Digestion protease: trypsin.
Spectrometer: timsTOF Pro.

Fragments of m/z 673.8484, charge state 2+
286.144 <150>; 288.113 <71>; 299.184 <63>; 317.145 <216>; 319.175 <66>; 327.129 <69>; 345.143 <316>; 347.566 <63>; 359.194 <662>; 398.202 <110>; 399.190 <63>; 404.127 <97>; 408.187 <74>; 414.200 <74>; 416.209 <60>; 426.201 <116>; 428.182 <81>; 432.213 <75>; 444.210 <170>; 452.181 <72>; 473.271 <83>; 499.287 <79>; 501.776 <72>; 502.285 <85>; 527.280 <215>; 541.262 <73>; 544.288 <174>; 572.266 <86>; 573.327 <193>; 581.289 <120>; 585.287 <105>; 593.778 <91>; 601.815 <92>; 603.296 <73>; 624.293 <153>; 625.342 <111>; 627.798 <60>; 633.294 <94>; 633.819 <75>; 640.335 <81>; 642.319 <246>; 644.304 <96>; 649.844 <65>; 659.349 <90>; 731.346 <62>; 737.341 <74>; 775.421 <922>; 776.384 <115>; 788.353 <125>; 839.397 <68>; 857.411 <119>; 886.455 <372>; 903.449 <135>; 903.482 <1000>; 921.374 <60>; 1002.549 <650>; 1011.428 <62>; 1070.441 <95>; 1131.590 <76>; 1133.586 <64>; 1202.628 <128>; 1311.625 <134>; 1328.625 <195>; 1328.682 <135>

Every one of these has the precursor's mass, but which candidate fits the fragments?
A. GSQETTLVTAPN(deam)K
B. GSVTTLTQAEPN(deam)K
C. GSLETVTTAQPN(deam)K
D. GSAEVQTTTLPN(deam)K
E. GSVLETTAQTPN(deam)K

GSAEVQTTTLPN(deam)K, option D.

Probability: 98%
Marked peaks: a(4) 317.15, b(4)-H2O 327.13, b(4) 345.14, y(3) 359.19, b(5)-H2O 426.20, internal QTTT 432.21, b(5) 444.21, y(9) 2+ 501.78, b(6) 572.27, y(5) 573.33, y(11) 2+ 601.82, y(7) 775.42, b(9)-H2O 857.41, y(8)-NH3 886.46, y(8) 903.48, y(9) 1002.55, y(10) 1131.59, y(11) 1202.63